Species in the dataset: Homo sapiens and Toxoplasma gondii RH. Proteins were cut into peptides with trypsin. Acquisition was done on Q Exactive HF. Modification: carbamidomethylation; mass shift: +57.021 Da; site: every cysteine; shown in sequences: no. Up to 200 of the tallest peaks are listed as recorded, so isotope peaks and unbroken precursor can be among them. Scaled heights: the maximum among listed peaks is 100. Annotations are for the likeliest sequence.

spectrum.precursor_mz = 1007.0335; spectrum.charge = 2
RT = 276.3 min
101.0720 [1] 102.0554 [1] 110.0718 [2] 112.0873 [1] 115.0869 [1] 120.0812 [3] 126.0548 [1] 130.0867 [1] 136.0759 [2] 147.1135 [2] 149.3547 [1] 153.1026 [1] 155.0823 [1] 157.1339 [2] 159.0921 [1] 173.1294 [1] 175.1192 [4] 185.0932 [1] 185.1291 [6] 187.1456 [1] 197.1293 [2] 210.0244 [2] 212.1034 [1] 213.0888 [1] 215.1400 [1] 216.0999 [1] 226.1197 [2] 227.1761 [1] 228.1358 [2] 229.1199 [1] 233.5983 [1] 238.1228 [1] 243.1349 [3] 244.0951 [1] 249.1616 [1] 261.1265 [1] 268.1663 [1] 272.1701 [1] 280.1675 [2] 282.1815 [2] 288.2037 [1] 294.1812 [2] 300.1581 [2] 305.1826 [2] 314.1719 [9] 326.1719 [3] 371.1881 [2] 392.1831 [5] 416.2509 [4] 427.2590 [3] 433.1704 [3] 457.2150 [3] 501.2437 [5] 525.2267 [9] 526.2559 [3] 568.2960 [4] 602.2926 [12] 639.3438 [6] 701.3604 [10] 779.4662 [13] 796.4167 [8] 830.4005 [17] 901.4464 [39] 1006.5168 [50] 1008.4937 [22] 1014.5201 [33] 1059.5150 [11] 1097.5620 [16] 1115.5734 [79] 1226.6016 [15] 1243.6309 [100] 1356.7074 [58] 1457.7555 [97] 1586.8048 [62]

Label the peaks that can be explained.
175.1192 y1
501.2437 y3
602.2926 y4
701.3604 y5
830.4005 y6
901.4464 y7
1014.5201 y8
1115.5734 y9
1243.6309 y10
1356.7074 y11
1457.7555 y12
1586.8048 y13
185.1291 b2
314.1719 b3
427.2590 b4
1097.5620 y9-H2O
1226.6016 y10-NH3
639.3438 b6-H2O
157.1339 a2
187.1456 int(TL-CO)
197.1293 int(TL-H2O)
215.1400 int(TL)
229.1199 int(EV)
243.1349 int(EL)
101.0720 Imm-Q
102.0554 Imm-E
112.0873 Imm-R-NH3
136.0759 Imm-Y

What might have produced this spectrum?
LAELETLQTLAEVTYYR (high)

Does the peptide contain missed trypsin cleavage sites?
The peptide contains none.

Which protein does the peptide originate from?
Uncharacterized protein (BN1205_004970, B6KGU8, Toxoplasma gondii), residues 316 to 332.

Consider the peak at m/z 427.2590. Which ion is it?
Identity of m/z 427.2590: b4 - the first 4 residues (LAEL), charge 1+.

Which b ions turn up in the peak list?
b2, b3 and b4.